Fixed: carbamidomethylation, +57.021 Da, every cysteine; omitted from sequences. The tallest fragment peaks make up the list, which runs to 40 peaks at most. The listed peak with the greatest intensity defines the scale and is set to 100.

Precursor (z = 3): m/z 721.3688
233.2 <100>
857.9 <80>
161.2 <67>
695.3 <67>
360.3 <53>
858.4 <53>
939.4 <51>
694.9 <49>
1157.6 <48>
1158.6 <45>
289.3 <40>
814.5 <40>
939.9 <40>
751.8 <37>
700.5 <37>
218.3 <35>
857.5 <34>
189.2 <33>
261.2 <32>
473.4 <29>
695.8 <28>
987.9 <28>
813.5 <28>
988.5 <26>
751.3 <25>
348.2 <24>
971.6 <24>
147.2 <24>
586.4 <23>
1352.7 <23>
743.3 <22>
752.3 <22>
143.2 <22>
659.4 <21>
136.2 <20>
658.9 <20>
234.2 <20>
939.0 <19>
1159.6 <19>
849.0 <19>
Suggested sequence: TSPYSFQGHGESALNLLAAAK (prob. 99%)
Chemical formula: C96H148N26O31
Precursor error: +1.9 ppm
Explained intensity: 47%
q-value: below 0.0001
Protein match: 3-deoxy-D-arabinoheptulosonate-7-phosphate synthase (Tery_0171, Q11A11)
Protein positions: 142-162
What each peak is: 147.2 (y1), 218.3 (y2), 289.3 (y3), 360.3 (y4), 473.4 (y5), 586.4 (y6), 700.5 (y7), 813.5 (y8), 971.6 (y10), 1157.6 (y12), 857.9 (y17^2+), 939.4 (y18^2+), 987.9 (y19^2+), 658.9 (y19^3+), 189.2 (b2), 988.5 (b9-NH3), 161.2 (a2), 136.2 (imm(Y))

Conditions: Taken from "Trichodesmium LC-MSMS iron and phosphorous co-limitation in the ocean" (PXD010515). Sample from Trichodesmium erythraeum IMS101. Conditions of this sample: strain: IMS101. Protein digestion was performed with trypsin. Mass spectrometer used: Orbitrap Fusion. Fragment masses are of low resolution, good to about 0.5 m/z.